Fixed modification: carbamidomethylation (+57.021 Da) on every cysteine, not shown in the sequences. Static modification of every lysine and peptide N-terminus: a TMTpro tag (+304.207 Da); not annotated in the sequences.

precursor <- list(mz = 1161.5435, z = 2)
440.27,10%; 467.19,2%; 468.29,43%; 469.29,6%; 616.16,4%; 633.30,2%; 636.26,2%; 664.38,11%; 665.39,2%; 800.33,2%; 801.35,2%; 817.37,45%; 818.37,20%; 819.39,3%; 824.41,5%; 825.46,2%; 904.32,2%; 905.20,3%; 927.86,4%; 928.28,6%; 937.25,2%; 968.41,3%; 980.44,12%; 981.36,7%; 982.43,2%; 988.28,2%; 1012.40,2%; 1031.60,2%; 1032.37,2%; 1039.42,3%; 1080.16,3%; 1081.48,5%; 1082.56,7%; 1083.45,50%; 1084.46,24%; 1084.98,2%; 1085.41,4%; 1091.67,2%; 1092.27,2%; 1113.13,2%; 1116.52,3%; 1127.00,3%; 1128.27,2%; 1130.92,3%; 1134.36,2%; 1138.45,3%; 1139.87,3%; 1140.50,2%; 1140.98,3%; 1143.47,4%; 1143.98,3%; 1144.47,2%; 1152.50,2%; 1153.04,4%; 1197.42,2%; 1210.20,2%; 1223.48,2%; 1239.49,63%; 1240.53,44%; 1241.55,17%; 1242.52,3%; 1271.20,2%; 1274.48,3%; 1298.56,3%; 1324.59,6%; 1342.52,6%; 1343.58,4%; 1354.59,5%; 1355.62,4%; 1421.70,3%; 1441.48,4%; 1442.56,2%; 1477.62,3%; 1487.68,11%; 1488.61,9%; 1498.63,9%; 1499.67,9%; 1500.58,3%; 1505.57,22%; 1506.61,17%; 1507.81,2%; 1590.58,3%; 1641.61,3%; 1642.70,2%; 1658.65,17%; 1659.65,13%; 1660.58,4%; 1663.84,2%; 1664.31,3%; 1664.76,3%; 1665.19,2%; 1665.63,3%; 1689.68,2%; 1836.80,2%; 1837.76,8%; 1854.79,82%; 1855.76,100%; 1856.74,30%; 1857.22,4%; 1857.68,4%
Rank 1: YPVCGSDGTTYPSGCQLR [0.99]
Calculated monoisotopic mass: 2321.0741 Da
Precursor error: -0.7 ppm
Matched intensity: 78%
Bonds covered: 10 of 17
From protein: Insulin-like growth factor-binding protein 7 (IGFBP7, F6QI33)
Protein positions: 190-207
Neutral mass: 2321.072 Da
Stretches of unproven order: P2-V3, G5-S6, P12-S13, G14-R18
Ions assigned:
1855.76: y17+ isotope
1854.79: y17+
1239.49: y11+
1083.45: b7+
817.37: y7+
1240.53: y11+ isotope
468.29: b1+
1084.46: b7+ isotope
1505.57: b11+
818.37: y7+ isotope
1658.65: y15+
1506.61: b11+ isotope
1659.65: y15+ isotope
980.44: y8+
1487.68: b11-H2O+
664.38: b3+
440.27: a1+
1499.67: y14+ isotope
1498.63: y14+
1488.61: b11-H2O+ isotope
1837.76: y17-NH3+
981.36: y8+ isotope
1342.52: b10+
1324.59: b10-H2O+
469.29: b1+ isotope
1081.48: y9+
824.41: b4+
1354.59: y12+
616.16: y5-NH3+
927.86: y17++
1355.62: y12+ isotope
1343.58: b10+ isotope
1641.61: y15-NH3+
968.41: b6+
1477.62: a11+
1152.50: p-H2O++
1140.50: b8+
665.39: b3+ isotope
825.46: b4+ isotope
800.33: y7-NH3+
1836.80: y17-H2O+
1689.68: b13+
1642.70: y15-NH3+ isotope
1223.48: b9-H2O+
633.30: y5+

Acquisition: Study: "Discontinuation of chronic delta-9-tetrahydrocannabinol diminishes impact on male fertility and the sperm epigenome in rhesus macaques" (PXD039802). The sample material stems from Macaca mulatta. Enzymatic digestion was performed using trypsin. Instrument for these spectra: Orbitrap Fusion. Fragment tolerance: 0.5 m/z.